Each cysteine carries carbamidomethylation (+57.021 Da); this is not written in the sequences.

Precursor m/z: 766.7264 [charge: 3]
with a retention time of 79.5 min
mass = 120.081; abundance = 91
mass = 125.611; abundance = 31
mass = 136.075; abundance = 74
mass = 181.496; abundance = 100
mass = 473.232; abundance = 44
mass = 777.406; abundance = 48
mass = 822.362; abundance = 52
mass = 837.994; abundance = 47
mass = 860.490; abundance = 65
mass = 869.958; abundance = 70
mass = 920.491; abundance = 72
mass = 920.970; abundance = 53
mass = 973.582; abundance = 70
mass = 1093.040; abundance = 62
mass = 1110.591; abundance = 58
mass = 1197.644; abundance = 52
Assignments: 920.491 [y17^2] | 869.958 [y16^2] | 973.582 [y9] | 860.490 [y8] | 1093.040 [y20^2] | 1197.644 [y11] | 777.406 [y14^2]
Hits:
  LSEETGQENLSHLSLDLTGVR (strong, 90%)
Calculated mass: 2297.1499 Da
Protein: Sulfite exporter TauE/SafE protein (TGME49_311220, S8ERU4)
Measured neutral mass: 2297.157 Da
Residues the ladder does not order: S2-E4, G6-Q7, E8-L10, S11-H12, S14-R21

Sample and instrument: Taxon: Toxoplasma gondii ME49. Recorded for this sample: strain: ME49; extract: in-gel tryptic digest. The digesting enzyme was trypsin. Instrument of acquisition: Orbitrap Eclipse.